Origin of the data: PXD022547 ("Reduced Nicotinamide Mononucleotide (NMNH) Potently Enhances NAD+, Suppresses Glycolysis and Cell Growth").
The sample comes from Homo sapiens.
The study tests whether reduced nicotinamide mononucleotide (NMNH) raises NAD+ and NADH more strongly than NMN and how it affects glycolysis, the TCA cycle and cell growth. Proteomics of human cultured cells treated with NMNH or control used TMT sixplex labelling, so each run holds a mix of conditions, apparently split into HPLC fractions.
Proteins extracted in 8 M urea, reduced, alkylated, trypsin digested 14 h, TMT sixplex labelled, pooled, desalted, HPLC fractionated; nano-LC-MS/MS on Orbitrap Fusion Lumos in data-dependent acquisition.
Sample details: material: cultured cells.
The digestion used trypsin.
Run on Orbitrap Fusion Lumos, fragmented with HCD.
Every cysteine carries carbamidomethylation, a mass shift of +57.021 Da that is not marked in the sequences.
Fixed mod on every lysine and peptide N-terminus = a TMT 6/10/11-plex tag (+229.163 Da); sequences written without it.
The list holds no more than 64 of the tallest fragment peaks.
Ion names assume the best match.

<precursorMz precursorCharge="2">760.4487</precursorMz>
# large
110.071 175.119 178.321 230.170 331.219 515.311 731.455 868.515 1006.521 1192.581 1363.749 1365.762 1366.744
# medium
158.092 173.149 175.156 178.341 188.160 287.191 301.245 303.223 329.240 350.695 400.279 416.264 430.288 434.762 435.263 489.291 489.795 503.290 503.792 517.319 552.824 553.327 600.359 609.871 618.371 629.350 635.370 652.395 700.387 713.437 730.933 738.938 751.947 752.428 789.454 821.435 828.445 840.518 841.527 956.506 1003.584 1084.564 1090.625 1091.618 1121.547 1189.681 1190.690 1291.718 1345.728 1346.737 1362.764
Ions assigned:
175.119 → y1
416.264 → y3
652.395 → y5
789.454 → y6
1003.584 → y8
1090.625 → y9
1189.681 → y10
331.219 → b1
430.288 → b2
517.319 → b3
618.371 → b4
731.455 → b5
868.515 → b6
434.762 → b6²⁺
503.290 → b7²⁺
552.824 → b8²⁺
158.092 → y1-NH3
635.370 → y5-NH3
600.359 → b4-H2O
713.437 → b5-H2O
303.223 → a1
840.518 → a6
751.947 → parent-NH3²⁺
110.071 → immonium H
230.170 → cleaved tag
503.792 → b7²⁺ iso1
Putative IDs:
1) TVSTLHHVLQR (99%)
Modifications: only the fixed ones
Formula: C64[13C]4H115N20[15N]O18
Error: -0.3 ppm
Share of listed intensity explained: 43%
Bonds covered: 9 of 10
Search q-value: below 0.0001
Protein's organism: Homo sapiens
Looks chimeric with: VADNAQQQYVR, charge 2, m/z 760.90; its peaks: b2 400.279, b4 629.350, b5 700.387, y6 821.435, b6 828.445, b7 956.506, b8 1084.564, y9 1121.547, y10 1192.581